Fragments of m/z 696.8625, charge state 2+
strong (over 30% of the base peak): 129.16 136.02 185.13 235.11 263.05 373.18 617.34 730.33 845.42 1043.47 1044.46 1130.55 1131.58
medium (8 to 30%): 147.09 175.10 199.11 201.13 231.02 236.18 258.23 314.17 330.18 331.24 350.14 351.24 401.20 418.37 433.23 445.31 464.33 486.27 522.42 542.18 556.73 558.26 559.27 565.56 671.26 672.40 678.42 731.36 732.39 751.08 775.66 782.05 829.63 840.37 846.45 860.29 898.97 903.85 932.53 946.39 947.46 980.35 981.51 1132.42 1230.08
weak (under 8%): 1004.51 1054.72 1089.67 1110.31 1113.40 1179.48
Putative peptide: YVSPTDIMIPTR
Match probability: 0.99
PTMs: none; Monoisotopic mass: 1391.7119 Da; Precursor mass error: -1.0 ppm; Intensity explained: 47%; Protein match: Poly(ADP-ribose) polymerase family member 9 L homeolog isoform X1 (parp9.L, A0A1L8EV64); Position in protein: 411-422; Taxon: Xenopus laevis; Observed mass: 1391.710 Da; Order taken from the database: Y1-V2, P10-T11
Matched peaks: 175.10 -> y1, 235.11 -> a2, 263.05 -> b2, 350.14 -> b3, 373.18 -> y3, 486.27 -> y4, 522.42 -> y9 2+, 617.34 -> y5, 730.33 -> y6, 731.36 -> y6 M+1, 845.42 -> y7, 846.45 -> y7 M+1, 946.39 -> y8, 1043.47 -> y9, 1089.67 -> a10, 1113.40 -> y10-NH3, 1130.55 -> y10, 1131.58 -> y10 M+1

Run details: The analysed material came from Xenopus laevis. The enzyme used for digestion was trypsin. Instrument used: Orbitrap Fusion. Fragmentation used: HCD. Fragment masses are of low resolution, good to about 0.5 m/z.